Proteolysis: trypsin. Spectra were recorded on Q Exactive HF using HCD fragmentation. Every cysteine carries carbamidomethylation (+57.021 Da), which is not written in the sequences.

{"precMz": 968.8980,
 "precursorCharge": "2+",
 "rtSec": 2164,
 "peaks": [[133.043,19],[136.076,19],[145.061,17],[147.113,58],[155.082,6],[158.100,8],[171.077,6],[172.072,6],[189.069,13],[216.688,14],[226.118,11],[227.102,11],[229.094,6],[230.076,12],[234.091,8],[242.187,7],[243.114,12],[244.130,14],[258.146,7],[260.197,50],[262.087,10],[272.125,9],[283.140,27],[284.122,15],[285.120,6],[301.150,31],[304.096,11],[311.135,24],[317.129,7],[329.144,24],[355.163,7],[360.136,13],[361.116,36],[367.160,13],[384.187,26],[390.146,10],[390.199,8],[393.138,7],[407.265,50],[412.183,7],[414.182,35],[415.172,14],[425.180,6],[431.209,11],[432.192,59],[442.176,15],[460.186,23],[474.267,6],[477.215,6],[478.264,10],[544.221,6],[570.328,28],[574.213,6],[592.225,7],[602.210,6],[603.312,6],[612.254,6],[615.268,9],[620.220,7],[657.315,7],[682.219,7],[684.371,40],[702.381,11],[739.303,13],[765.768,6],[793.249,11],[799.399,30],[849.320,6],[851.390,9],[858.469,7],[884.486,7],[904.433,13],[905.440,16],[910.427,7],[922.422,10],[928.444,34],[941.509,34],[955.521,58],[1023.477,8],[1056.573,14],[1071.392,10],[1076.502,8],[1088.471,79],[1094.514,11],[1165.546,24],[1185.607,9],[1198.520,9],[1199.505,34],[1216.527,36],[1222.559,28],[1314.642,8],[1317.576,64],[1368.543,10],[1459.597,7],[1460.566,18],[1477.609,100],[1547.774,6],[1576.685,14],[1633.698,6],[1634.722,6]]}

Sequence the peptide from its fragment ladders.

The precursor ion (m/z 968.8980, charge 2+) has a neutral mass of 1935.781 Da.

y ions, from the C-terminus, starting at water plus a proton (19.018):
y1 147.113: +128.095 = K
y2 260.197: +113.084 = L/I
y3 407.265: +147.068 = F
y4 570.328: +163.063 = Y
y5 684.371: +114.043 = N
y6 799.399: +115.028 = D
y7 928.444: +129.045 = E
y8 1088.471: +160.027 = C(+57.02)
y9 1216.527: +128.056 = Q
y10 1317.576: +101.049 = T
y11 1477.609: +160.033 = C(+57.02)
y12 1576.685: +99.076 = V
y13 1633.698: +57.013 = G
Delta (MH+ - last y): 303.09 = an unassigned stretch

The b series is read from the N-terminus and starts from a proton (1.007):
b2 189.069: +188.062 = a mass that would fit G + M, or S + T
b3 304.096: +115.027 = possibly D
b4 361.116: +57.020 = G
b5 460.186: +99.070 = V
b6 620.220: +160.034 = C(+57.02)
b8 849.320: +229.100 = a mass that would fit Q + T

Partial sequence: [188.062 Da][115.027 Da]GVCTQCEDNYFLK. Mass does not tell L from I, so L stands for either.

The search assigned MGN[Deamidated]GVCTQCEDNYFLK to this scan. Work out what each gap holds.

MG accounts for the 188.062 gap (calc. 188.062).
N[Deamidated] accounts for the 115.027 gap (calc. 115.027).
The whole peptide comes to 1935.780 Da, against 1935.781 measured.

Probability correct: 0.98
Peak identities:
1477.609 y11
1088.471 y8
1317.576 y10
432.192 a5
147.113 y1
260.197 y2
407.265 y3
684.371 y5
1216.527 y9
361.116 b4
928.444 y7
1199.505 y9-17
799.399 y6
570.328 y4
329.144 internal GN[Deamidated]GV
460.186 b5
133.043 immonium C(cam)
136.076 immonium Y
442.176 b5-18
1576.685 y12
189.069 b2
739.303 y11(2+)
230.076 internal DN
304.096 b3
390.146 internal CTQ
262.087 internal CT
272.125 internal N[Deamidated]GV
1198.520 y9-18
234.091 internal CT-28
620.220 b6
317.129 internal GVC
1459.597 y11-18
910.427 y7-18
393.138 internal DNY
592.225 a6
242.187 y2-18
1633.698 y13
425.180 internal NYF
602.210 b6-18
849.320 b8